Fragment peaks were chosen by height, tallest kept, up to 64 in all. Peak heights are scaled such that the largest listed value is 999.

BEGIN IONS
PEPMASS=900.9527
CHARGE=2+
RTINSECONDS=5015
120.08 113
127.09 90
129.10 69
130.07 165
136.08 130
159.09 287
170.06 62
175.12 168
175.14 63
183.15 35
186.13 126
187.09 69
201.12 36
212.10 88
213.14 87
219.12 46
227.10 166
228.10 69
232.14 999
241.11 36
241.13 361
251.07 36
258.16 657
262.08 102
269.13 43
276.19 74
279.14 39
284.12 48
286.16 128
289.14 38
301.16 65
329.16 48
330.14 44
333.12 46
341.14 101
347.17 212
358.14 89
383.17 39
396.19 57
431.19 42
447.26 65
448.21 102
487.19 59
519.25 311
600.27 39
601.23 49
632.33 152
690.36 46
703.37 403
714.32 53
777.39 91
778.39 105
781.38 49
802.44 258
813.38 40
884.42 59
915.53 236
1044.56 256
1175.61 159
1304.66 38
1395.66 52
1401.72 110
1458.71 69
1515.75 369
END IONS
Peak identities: 175.12 (y1 +R), 232.14 (y2 +G), 347.17 (y3 +N[Deamidated]), 448.21 (y4 +T), 519.25 (y5 +A), 632.33 (y6 +I), 703.37 (y7 +A), 802.44 (y8 +V), 915.53 (y9 +L), 1044.56 (y10 +E), 1175.61 (y11 +M), 1458.71 (y14 +GPE), 1515.75 (y15 +G), 286.16 (b2 +WV), 329.16 (y3-H2O), 330.14 (y3-NH3), 431.19 (y4-NH3), 258.16 (a2), 212.10 (internal-GGP), 227.10 (internal-PE), 284.12 (internal-GPE), 341.14 (internal-GGPE), 358.14 (internal-PEM), 487.19 (internal-PEME), 600.27 (internal-PEMEL), 159.09 (imm. W)
Top hit: WVGGPEMELVAIATN[Deamidated]GR
P(correct): 99%
Alternative assignments: none in contention
Molecular formula: C79H125N21O25S
Monoisotopic mass: 1799.8876 Da
Precursor mass error: +1.8 ppm
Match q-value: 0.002
Protein's organism: Salpingoeca rosetta

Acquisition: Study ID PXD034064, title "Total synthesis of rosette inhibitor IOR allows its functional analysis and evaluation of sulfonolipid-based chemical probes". Protease for the digest: trypsin.